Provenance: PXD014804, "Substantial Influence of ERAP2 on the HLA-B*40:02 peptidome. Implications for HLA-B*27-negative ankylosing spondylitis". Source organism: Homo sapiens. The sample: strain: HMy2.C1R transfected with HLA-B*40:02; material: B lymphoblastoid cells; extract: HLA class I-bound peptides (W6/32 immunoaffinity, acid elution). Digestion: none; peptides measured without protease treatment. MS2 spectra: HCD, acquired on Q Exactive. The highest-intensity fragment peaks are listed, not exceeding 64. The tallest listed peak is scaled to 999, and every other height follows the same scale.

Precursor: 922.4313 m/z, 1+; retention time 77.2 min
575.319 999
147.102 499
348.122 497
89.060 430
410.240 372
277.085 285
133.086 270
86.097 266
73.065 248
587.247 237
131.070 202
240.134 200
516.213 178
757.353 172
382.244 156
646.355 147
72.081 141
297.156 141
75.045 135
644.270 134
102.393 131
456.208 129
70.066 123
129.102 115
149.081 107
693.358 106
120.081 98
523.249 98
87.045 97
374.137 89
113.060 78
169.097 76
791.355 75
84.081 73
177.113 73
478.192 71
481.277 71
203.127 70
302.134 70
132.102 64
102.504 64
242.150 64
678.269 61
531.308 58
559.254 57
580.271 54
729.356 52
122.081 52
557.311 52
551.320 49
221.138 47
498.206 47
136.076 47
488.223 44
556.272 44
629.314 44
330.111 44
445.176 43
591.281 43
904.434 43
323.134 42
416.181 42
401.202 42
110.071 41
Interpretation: M(ox)EAPAAGLF (99%)
Elemental formula: C41H63N9O13S
Calculated mass: 921.4266 Da
Precursor mass error: -2.8 ppm
Explained intensity: 50%
Bonds covered: 7 of 8
From protein: Dolichyl-diphosphooligosaccharide--protein glycosyltransferase subunit 1 (RPN1, P04843)
Observed mass: 921.424 Da
Residues the ladder does not order: M1-E2
Fragment assignments:
575.319 999 y6
147.102 499 n/a
348.122 497 b3
89.060 430 n/a
410.240 372 PAAGL internal
277.085 285 b2
133.086 270 n/a
86.097 266 immonium L/I
73.065 248 n/a
587.247 237 b6
131.070 202 n/a
240.134 200 APA internal
516.213 178 b5
757.353 172 b8
382.244 156 n/a
646.355 147 y7
72.081 141 n/a
297.156 141 PAAG internal
75.045 135 n/a
644.270 134 b7
102.393 131 n/a
456.208 129 n/a
70.066 123 immonium P
129.102 115 n/a
149.081 107 n/a
693.358 106 b8-CH4SO
120.081 98 immonium F
523.249 98 b6-CH4SO
87.045 97 n/a
374.137 89 n/a
113.060 78 n/a
169.097 76 n/a
791.355 75 n/a
84.081 73 n/a
177.113 73 n/a
478.192 71 n/a
481.277 71 n/a
203.127 70 n/a
302.134 70 n/a
132.102 64 n/a
102.504 64 n/a
242.150 64 AGL internal
678.269 61 n/a
531.308 58 n/a
559.254 57 a6
580.271 54 b7-CH4SO
729.356 52 a8
122.081 52 n/a
557.311 52 n/a
551.320 49 n/a
221.138 47 n/a
498.206 47 b5-H2O
136.076 47 n/a
488.223 44 n/a
556.272 44 n/a
629.314 44 n/a
330.111 44 n/a
445.176 43 b4
591.281 43 n/a
904.434 43 n/a
323.134 42 n/a
416.181 42 n/a
401.202 42 n/a
110.071 41 n/a